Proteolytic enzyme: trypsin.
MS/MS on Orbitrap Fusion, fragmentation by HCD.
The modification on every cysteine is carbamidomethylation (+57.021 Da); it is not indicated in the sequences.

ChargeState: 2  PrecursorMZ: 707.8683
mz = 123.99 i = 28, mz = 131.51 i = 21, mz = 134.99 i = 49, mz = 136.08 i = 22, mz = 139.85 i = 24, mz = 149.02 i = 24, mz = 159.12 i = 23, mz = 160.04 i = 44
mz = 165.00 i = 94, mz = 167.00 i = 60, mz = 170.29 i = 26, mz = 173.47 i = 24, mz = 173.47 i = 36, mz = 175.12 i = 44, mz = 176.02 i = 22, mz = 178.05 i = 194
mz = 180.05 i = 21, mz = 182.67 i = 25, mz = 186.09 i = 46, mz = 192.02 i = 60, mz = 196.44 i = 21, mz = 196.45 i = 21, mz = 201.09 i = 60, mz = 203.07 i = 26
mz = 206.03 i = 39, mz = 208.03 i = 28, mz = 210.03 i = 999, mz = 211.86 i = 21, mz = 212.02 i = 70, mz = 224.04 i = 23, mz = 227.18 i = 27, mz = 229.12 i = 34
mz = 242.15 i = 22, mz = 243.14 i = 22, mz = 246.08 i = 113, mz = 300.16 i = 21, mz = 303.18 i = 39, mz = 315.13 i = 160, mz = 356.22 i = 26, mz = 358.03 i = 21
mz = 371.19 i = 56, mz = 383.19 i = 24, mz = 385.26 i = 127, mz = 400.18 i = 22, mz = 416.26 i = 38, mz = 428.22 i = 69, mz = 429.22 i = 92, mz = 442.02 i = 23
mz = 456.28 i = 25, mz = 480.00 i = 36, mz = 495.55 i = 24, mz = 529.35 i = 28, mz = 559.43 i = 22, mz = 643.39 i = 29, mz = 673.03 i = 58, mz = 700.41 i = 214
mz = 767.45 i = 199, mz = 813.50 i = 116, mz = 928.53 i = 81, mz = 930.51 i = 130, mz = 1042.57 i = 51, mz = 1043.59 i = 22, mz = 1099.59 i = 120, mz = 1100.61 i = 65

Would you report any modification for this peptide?
Negative.

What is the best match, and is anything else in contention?
SDLGNDLGNLLQR
Reliability: near certain

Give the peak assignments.
175.12 [y1], 303.18 [y2], 416.26 [y3], 529.35 [y4], 643.39 [y5], 700.41 [y6], 813.50 [y7], 928.53 [y8], 1042.57 [y9], 1099.59 [y10], 203.07 [b2]

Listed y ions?
y1, y2, y3, y4, y5, y6, y7, y8, y9 and y10.